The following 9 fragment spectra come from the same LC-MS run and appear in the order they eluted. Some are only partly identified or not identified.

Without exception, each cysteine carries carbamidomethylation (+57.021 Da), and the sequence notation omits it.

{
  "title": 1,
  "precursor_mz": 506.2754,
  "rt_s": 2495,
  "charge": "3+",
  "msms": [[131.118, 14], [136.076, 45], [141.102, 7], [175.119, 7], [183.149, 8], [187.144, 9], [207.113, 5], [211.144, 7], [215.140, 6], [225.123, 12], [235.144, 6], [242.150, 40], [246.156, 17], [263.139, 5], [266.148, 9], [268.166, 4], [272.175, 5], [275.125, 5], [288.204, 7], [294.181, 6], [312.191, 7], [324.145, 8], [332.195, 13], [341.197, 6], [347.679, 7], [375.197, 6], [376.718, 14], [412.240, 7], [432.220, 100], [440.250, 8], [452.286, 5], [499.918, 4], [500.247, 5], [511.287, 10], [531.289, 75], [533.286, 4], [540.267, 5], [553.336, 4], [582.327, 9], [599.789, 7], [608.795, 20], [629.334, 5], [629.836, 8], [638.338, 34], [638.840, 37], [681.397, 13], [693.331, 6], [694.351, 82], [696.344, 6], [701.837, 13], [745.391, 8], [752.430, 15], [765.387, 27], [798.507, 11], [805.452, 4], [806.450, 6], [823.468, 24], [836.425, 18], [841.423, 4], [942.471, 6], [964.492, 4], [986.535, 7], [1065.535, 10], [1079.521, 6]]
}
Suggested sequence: LQPLTQAAYVGEAR
Assignment confidence: high, 99%
Elemental formula: C67H109N19O21 | Backbone bonds with an ion: 11 of 13 | Residues whose order the peaks leave open: L1-Q2, P3-L4
Peak identities: 136.076 [immonium Y] | 175.119 [y1] | 183.149 [int. PL-CO] | 187.144 [int. LT-CO] | 211.144 [int. PL] | 215.140 [int. LT] | 225.123 [b2-NH3] | 235.144 [int. YV-CO] | 242.150 [b2] | 246.156 [y2] | 263.139 [int. YV] | 266.148 [y5++] | 294.181 [int. PLT-H2O] | 312.191 [int. PLT] | 347.679 [y6++] | 375.197 [y3] | 432.220 [y4] | 440.250 [int. QPLT] | 452.286 [b4] | 511.287 [int. PLTQA] | 531.289 [y5] | 553.336 [b5] | 582.327 [int. PLTQAA] | 629.334 [y12-H2O++] | 638.338 [y12++] | 638.840 [y12++ M+1] | 681.397 [b6] | 694.351 [y6] | 752.430 [b7] | 765.387 [y7] | 805.452 [b8-H2O] | 823.468 [b8] | 836.425 [y8] | 964.492 [y9] | 986.535 [b9] | 1065.535 [y10]

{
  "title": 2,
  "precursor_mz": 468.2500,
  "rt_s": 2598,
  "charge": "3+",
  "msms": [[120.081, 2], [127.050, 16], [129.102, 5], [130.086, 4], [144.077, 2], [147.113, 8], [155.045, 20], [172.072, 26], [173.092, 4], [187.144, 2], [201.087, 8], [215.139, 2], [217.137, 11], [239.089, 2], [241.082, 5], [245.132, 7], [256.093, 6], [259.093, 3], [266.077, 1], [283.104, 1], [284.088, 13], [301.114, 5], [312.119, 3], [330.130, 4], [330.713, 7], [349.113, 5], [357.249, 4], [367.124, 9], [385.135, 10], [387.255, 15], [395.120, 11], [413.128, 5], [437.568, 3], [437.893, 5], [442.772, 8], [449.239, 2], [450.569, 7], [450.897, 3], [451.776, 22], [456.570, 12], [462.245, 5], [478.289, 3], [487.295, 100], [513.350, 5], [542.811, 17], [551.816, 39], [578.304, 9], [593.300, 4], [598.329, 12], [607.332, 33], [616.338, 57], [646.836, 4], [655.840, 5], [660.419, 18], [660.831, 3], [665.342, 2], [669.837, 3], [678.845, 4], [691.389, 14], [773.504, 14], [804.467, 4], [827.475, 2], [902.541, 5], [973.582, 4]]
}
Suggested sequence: GNEEAQ[+0.9840]IFRPLK
Assignment confidence: high, 99%
Elemental formula: C62H99N17O20 | Backbone bonds with an ion: 10 of 11 | Residues whose order the peaks leave open: P10-L11
Peak identities: 120.081 [immonium F] | 129.102 [y1-H2O] | 130.086 [y1-NH3] | 144.077 [a2] | 147.113 [y1] | 155.045 [b2-NH3] | 172.072 [b2] | 173.092 [int. EA-CO] | 201.087 [int. EA] | 241.082 [int. EE-H2O] | 259.093 [int. EE] | 283.104 [b3-H2O] | 284.088 [b3-NH3] | 301.114 [b3] | 312.119 [int. EEA-H2O] | 330.130 [int. EEA] | 330.713 [y5++] | 357.249 [y3] | 387.255 [y6++] | 413.128 [b4-NH3] | 449.239 [y11+++] | 451.776 [y7++] | 462.245 [p-H2O+++] | 487.295 [y8++] | 513.350 [y4] | 542.811 [y9-H2O++] | 551.816 [y9++] | 607.332 [y10-H2O++] | 616.338 [y10++] | 660.419 [y5] | 773.504 [y6] | 902.541 [y7] | 973.582 [y8]

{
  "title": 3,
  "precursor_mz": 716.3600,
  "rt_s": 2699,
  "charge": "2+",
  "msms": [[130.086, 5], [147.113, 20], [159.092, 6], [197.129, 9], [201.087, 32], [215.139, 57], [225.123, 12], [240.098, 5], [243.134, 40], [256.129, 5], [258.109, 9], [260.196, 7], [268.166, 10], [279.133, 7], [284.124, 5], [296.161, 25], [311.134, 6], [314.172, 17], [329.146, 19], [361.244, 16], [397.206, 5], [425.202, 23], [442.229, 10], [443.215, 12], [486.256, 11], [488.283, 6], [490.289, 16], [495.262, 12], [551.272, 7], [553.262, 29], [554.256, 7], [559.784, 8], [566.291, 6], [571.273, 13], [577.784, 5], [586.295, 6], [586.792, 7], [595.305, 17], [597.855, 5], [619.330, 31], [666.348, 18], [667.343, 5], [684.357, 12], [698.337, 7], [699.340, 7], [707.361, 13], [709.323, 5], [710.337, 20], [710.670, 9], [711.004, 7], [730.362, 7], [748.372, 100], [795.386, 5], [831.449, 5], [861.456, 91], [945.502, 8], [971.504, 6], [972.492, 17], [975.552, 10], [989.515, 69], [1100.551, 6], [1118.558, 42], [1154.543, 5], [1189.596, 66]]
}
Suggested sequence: ELAQ[+0.9840]QIEEETIK
Assignment confidence: fairly high, 90%
Elemental formula: C61H102N14O25 | Backbone bonds with an ion: 10 of 11 | Residues whose order the peaks leave open: E1-L2
Peak identities: 130.086 [y1-NH3] | 147.113 [y1] | 201.087 [int. AQ[+0.9840]] | 215.139 [a2] | 225.123 [b2-H2O] | 243.134 [b2] | 258.109 [int. Q[+0.9840]Q] | 260.196 [y2] | 296.161 [b3-H2O] | 314.172 [b3] | 329.146 [int. AQ[+0.9840]Q] | 361.244 [y3] | 425.202 [b4-H2O] | 442.229 [int. LAQ[+0.9840]Q] | 443.215 [b4] | 486.256 [y8-H2O++] | 490.289 [y4] | 495.262 [y8++] | 551.272 [y9-NH3++] | 553.262 [b5-H2O] | 559.784 [y9++] | 571.273 [b5] | 586.295 [y10-H2O++] | 586.792 [y10-NH3++] | 595.305 [y10++] | 619.330 [y5] | 666.348 [b6-H2O] | 684.357 [b6] | 707.361 [p-H2O++] | 730.362 [y6-H2O] | 748.372 [y6] | 795.386 [b7-H2O] | 861.456 [y7] | 971.504 [y8-H2O] | 972.492 [y8-NH3] | 989.515 [y8] | 1100.551 [y9-H2O] | 1118.558 [y9] | 1189.596 [y10]

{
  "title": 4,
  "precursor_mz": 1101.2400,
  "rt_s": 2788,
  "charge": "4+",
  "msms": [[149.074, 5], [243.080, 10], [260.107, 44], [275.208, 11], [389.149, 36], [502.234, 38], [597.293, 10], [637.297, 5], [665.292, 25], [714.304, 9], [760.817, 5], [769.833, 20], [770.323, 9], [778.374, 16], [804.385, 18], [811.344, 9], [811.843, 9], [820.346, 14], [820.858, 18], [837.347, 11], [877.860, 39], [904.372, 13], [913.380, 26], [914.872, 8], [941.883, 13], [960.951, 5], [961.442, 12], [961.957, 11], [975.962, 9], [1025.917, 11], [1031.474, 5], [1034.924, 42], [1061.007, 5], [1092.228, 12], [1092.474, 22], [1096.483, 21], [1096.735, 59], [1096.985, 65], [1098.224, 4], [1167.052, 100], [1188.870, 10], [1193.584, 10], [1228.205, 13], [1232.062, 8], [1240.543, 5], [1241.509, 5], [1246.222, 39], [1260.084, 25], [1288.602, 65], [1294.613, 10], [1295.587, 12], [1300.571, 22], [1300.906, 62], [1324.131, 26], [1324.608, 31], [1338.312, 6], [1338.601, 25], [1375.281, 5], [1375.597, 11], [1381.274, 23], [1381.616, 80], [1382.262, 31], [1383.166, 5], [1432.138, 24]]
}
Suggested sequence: MQELYGDGKDGDTQTDAGGEPDSLGQQPTDTPYEWDLDKK at M+1
Assignment confidence: fairly high, 90%
Elemental formula: C186H278N48O74S | Backbone bonds with an ion: 18 of 39 | Residues whose order the peaks leave open: M1-Q2, G6-D7, G8-D12, T13-Q14, G19-E20, P21-D22, S23-L24, G25-Q27, P28-D30, P32-D38
Peak identities: 243.080 [b2-NH3] | 260.107 [b2] | 275.208 [y2] | 389.149 [b3] | 502.234 [b4] | 597.293 [y9++] | 637.297 [a5] | 665.292 [b5] | 760.817 [b14-H2O++] | 769.833 [b14++] | 778.374 [y20+++] | 804.385 [y13++] | 811.344 [b15-H2O++] | 811.843 [b15-NH3++] | 820.346 [b15++] | 837.347 [b7] | 877.860 [b16++] | 904.372 [b17-H2O++] | 913.380 [b17++] | 941.883 [b18++] | 960.951 [y16++] | 1025.917 [b20-H2O++] | 1031.474 [y28+++] | 1034.924 [b20++] | 1061.007 [y18++] | 1096.483 [p-H2O++++] | 1096.735 [p-NH3++++] | 1096.985 [p-NH3++++ M+1] | 1167.052 [y20++] | 1188.870 [y33+++] | 1193.584 [y9] | 1246.222 [y35+++] | 1260.084 [y22++] | 1288.602 [y23++] | 1294.613 [y10] | 1300.571 [y36+++] | 1300.906 [y36+++ M+1] | 1324.131 [y24++] | 1381.274 [y38+++] | 1381.616 [y25++] | 1432.138 [y26++]

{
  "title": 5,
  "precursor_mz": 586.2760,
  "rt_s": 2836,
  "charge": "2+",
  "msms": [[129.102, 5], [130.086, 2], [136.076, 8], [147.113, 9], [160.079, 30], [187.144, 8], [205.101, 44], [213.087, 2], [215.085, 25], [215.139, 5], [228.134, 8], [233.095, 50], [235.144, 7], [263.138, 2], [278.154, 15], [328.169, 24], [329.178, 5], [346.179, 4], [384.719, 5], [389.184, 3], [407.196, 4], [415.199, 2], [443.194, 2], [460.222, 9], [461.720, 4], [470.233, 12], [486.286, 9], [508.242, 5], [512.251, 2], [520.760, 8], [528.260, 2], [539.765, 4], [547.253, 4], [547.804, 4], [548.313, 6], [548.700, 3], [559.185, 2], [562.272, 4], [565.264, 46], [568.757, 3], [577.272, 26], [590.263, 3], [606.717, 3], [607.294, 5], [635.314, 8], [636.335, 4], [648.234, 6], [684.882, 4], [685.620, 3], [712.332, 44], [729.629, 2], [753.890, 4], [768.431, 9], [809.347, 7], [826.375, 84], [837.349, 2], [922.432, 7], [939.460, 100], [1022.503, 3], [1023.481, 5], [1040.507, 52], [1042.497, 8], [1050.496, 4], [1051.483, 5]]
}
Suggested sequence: MTLNFGTEMK
Assignment confidence: high, 99%
Elemental formula: C50H82N12O16S2 | Backbone bonds with an ion: 9 of 9 | Residues whose order the peaks leave open: none
Peak identities: 129.102 [y1-H2O] | 130.086 [y1-NH3] | 147.113 [y1] | 187.144 [int. TL-CO] | 205.101 [a2] | 215.085 [b2-H2O] | 215.139 [int. TL] | 228.134 [int. LN] | 233.095 [b2] | 278.154 [y2] | 328.169 [b3-H2O] | 346.179 [b3] | 389.184 [y3-H2O] | 407.196 [y3] | 443.194 [b4-NH3] | 460.222 [b4] | 461.720 [y8-NH3++] | 470.233 [y8++] | 508.242 [y4] | 520.760 [y9++] | 547.253 [y5-H2O] | 565.264 [y5] | 577.272 [p-H2O++] | 590.263 [b5-NH3] | 607.294 [b5] | 712.332 [y6] | 809.347 [y7-NH3] | 826.375 [y7] | 922.432 [y8-NH3] | 939.460 [y8] | 1022.503 [y9-H2O] | 1023.481 [y9-NH3] | 1040.507 [y9]

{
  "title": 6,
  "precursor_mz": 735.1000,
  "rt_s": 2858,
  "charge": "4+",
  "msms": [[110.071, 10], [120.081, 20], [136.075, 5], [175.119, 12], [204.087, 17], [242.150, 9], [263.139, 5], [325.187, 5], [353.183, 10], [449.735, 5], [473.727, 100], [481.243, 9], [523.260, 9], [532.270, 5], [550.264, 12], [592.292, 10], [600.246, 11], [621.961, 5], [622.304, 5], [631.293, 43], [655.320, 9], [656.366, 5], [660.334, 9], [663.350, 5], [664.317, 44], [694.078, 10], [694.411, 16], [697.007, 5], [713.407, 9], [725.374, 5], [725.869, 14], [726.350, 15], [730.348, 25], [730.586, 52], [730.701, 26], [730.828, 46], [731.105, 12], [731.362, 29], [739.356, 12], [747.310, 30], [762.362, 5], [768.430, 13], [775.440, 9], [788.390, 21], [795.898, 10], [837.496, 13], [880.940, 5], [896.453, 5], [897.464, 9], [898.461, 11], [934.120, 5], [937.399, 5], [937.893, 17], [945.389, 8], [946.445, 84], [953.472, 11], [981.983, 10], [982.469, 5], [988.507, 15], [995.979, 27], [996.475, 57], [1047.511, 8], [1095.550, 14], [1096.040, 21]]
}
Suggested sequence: HGEEFFPTSNSLLHGTHVPSTEEIDR at M+1
Assignment confidence: medium, 65%
Other contenders: HGEEFFPTSN[+0.9840]SLLHGTHVPSTEEIDR [very low, 25%]
Deamidation and a 13C precursor both add about 1 Da.
Peak identities (top candidate): 110.071 [immonium H] | 120.081 [immonium F] | 175.119 [y1] | 473.727 [y8++] | 523.260 [y9++] | 532.270 [y4] | 600.246 [b5] | 631.293 [b17+++] | 664.317 [b18+++] | 730.348 [b13++] | 730.586 [p-NH3++++] | 730.701 [y20+++] | 739.356 [y13++] | 747.310 [b6] | 762.362 [y6] | 795.898 [y14++] | 946.445 [y8] | 995.979 [b18++] | 996.475 [b18++ M+1] | 1095.550 [y20++]

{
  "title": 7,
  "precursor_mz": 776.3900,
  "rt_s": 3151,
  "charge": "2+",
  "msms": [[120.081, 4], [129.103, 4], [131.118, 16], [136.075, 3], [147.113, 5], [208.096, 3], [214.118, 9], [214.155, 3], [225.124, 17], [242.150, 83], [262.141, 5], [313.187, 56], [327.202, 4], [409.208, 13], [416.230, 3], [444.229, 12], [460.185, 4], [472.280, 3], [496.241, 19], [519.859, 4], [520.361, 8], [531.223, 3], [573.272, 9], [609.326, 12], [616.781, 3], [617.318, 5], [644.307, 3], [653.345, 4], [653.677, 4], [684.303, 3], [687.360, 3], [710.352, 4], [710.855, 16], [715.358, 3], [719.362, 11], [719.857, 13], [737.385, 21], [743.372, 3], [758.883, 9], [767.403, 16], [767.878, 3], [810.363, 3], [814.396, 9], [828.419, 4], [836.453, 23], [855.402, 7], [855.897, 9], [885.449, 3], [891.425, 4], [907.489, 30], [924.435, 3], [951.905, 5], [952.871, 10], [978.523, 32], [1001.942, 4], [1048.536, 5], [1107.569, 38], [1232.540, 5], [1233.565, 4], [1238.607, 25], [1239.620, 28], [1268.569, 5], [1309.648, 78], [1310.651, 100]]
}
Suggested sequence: IQAMEAAVQLSFDK at M+1
Assignment confidence: fairly high, 90%
Elemental formula: C68H111N17O22S | Backbone bonds with an ion: 13 of 13 | Residues whose order the peaks leave open: none
Peak identities: 120.081 [immonium F] | 129.103 [y1-H2O] | 147.113 [y1] | 214.155 [a2] | 225.124 [b2-NH3] | 242.150 [b2] | 262.141 [y2] | 313.187 [b3] | 409.208 [y3] | 444.229 [b4] | 460.185 [int. QAME] | 496.241 [y4] | 573.272 [b5] | 609.326 [y5] | 644.307 [b6] | 710.352 [y13-H2O++] | 710.855 [y13-H2O++ M+1] | 719.362 [y13++] | 737.385 [y6] | 836.453 [y7] | 907.489 [y8] | 978.523 [y9] | 1107.569 [y10] | 1238.607 [y11] | 1239.620 [y11 M+1] | 1309.648 [y12] | 1310.651 [y12 M+1]

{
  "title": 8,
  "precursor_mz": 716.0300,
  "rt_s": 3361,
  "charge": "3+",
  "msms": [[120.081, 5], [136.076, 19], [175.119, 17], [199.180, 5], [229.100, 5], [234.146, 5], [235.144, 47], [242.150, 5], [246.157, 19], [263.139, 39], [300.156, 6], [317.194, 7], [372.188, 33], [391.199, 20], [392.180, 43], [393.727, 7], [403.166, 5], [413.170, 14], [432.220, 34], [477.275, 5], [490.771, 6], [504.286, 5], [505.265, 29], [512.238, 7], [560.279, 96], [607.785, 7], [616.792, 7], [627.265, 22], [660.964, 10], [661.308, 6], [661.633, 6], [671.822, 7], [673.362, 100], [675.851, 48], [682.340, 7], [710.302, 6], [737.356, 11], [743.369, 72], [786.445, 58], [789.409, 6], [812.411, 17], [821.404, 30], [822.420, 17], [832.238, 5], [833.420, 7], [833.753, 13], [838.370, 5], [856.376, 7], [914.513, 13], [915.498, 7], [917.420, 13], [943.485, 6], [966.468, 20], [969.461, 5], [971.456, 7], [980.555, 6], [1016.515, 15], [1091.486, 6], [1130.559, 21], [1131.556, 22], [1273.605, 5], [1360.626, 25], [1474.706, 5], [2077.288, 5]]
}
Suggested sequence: YVQ[+0.9840]LPADEVDTQLLQDAAR
Assignment confidence: fairly high, 95%
Elemental formula: C93H148N24O34 | Backbone bonds with an ion: 13 of 18 | Residues whose order the peaks leave open: Y1-V2, P5-A6, D7-E8, D10-T11
Peak identities: 136.076 [immonium Y] | 175.119 [y1] | 235.144 [a2] | 242.150 [int. QL] | 246.157 [y2] | 263.139 [b2] | 317.194 [y3] | 392.180 [b3] | 393.727 [y7++] | 432.220 [y4] | 505.265 [b4] | 512.238 [int. PADEV] | 560.279 [y5] | 627.265 [int. PADEVD] | 673.362 [b6] | 737.356 [y13++] | 786.445 [y7] | 812.411 [y15-H2O++] | 821.404 [y15++] | 914.513 [y8] | 917.420 [b8] | 1130.559 [y10] | 1131.556 [y10 M+1] | 1360.626 [b12]

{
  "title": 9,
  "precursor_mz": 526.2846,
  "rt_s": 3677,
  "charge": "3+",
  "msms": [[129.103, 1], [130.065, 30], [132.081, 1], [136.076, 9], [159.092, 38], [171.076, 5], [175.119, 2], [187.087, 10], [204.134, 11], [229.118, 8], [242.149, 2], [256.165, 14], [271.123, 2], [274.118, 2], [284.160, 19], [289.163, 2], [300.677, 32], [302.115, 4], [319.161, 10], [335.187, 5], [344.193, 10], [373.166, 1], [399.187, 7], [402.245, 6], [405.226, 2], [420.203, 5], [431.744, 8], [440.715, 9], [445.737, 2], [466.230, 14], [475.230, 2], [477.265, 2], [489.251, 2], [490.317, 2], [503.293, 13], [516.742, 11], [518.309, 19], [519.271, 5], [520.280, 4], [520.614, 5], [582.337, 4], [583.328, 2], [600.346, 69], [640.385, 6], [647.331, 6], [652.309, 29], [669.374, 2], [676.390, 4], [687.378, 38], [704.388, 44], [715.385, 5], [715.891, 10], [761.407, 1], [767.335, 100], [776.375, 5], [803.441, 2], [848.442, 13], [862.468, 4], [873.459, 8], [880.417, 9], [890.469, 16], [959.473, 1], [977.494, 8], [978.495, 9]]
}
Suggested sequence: RFTLWWSPTINR
Assignment confidence: high, 99%
Elemental formula: C75H109N21O17 | Backbone bonds with an ion: 9 of 11 | Residues whose order the peaks leave open: R1-T3
Peak identities: 159.092 [immonium W] | 175.119 [y1] | 274.118 [int. WS] | 289.163 [y2] | 300.677 [y5++] | 335.187 [y6-H2O++] | 344.193 [y6++] | 373.166 [int. WW] | 402.245 [y3] | 405.226 [b3] | 445.737 [b6++] | 489.251 [b7++] | 490.317 [a4] | 503.293 [y4] | 518.309 [b4] | 520.280 [p-H2O+++] | 520.614 [p-H2O+++ M+1] | 582.337 [y5-H2O] | 600.346 [y5] | 669.374 [y6-H2O] | 676.390 [a5] | 687.378 [y6] | 704.388 [b5] | 862.468 [a6] | 873.459 [y7] | 890.469 [b6] | 977.494 [b7] | 978.495 [b7 M+1]
Another precursor seems to contribute: IQVWLYEQVNMR/3 at m/z 526.94, with 242.149 [b2] | 420.203 [y3] | 519.271 [y4] | 640.385 [b5] | 647.331 [y5] | 776.375 [y6] | 803.441 [b6]

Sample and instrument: Sample species: Homo sapiens. Enzymatic digestion was performed using trypsin. MS/MS fragmentation: HCD.